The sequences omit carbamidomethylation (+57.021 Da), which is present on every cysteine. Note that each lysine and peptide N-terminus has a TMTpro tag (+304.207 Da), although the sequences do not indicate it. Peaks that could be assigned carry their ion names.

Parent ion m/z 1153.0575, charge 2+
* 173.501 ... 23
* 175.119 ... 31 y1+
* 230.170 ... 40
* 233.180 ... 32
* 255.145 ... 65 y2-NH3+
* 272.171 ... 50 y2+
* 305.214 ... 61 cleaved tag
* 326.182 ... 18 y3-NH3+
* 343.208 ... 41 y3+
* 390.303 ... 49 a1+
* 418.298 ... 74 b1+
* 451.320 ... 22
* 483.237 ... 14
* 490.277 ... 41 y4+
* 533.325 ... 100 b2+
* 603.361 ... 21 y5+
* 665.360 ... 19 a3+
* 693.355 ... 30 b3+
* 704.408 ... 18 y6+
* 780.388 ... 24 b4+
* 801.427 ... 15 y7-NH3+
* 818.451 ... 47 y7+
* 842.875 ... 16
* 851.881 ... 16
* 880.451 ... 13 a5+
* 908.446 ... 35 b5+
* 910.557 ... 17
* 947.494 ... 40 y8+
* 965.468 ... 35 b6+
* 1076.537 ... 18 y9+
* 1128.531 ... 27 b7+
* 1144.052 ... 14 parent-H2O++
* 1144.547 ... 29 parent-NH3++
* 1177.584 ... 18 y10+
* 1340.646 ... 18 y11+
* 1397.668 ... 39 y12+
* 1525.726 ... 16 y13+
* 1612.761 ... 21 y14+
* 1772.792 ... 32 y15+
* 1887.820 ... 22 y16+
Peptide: LDCSQGYTEENTIFAPR (confident, 99%)
Chemical formula: C93[13C]7H154N24[15N]2O34S
Theoretical neutral mass: 2304.1017 Da
Mass error: -0.5 ppm
Matched intensity: 86%
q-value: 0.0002
Order not fixed by the main ion series: none

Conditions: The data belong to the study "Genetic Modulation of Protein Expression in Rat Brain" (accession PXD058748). The sample derives from Rattus norvegicus. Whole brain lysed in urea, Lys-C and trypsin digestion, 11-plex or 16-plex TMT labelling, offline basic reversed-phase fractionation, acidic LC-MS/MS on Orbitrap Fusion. Experimental condition: material: whole brain. Digest: trypsin. These are HCD spectra acquired on Orbitrap Fusion.